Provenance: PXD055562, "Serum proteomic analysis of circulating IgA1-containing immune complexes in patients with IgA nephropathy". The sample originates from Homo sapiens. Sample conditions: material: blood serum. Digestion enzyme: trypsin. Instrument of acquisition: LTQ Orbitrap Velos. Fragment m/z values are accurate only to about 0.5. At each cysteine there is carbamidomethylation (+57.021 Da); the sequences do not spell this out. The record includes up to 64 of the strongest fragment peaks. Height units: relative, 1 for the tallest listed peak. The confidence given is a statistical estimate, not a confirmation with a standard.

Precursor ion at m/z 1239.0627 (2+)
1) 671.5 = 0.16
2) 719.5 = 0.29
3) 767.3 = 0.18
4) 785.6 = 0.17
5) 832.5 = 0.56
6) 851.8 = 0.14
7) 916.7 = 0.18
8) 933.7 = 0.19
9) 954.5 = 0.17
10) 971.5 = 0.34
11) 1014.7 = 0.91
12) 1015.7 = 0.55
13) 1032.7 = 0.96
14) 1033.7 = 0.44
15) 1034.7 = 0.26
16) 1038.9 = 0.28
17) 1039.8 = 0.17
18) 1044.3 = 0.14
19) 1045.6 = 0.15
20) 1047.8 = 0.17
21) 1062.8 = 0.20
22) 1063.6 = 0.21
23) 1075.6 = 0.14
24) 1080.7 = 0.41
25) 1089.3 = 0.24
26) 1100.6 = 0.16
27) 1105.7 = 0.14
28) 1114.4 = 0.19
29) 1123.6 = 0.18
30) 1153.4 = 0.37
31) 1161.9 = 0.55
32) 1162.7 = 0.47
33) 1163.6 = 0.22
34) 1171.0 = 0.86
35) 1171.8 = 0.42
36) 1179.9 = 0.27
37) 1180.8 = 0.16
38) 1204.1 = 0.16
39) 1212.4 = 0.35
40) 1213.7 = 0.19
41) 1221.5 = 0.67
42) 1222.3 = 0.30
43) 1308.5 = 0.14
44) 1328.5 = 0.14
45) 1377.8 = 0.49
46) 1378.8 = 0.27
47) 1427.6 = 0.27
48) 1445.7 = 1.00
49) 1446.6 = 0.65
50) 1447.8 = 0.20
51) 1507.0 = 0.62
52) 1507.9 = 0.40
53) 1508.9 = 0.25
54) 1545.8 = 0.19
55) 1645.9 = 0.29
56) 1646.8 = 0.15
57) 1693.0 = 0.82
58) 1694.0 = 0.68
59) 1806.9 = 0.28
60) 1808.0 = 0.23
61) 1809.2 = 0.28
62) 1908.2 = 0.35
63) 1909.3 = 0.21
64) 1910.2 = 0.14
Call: YFAHSILTVSEEEWNTGETYT
Confidence in the match: 99%
Modifications: none | Elemental formula: C112H157N25O39 | Precursor error: +1.5 ppm | Matched intensity: 48% | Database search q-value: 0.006 | Protein: Immunoglobulin heavy constant mu (IGHM, P01871) | Observed mass: 2476.111 Da | Specificity: one end was not made by the enzyme | Order not shown by the fragments: Y1-I6, S10-E12, T16-E18, T19-T21
Interpreted peaks: 1445.7 -> y12; 1032.7 -> b9; 1014.7 -> b9-H2O; 1693.0 -> b14; 1694.0 -> b14 isotope; 1446.6 -> y12 isotope; 832.5 -> b7; 1015.7 -> b9-H2O isotope; 1377.8 -> b12; 1033.7 -> b9 isotope; 971.5 -> y8; 719.5 -> b6; 1645.9 -> y14; 1806.9 -> b15; 1427.6 -> y12-H2O; 1378.8 -> b12 isotope; 1808.0 -> b15 isotope; 933.7 -> b8; 954.5 -> y8-NH3 or b16(2+); 785.6 -> y7; 1047.8 -> b18(2+); 1100.6 -> y9; 671.5 -> y6; 1646.8 -> y14 isotope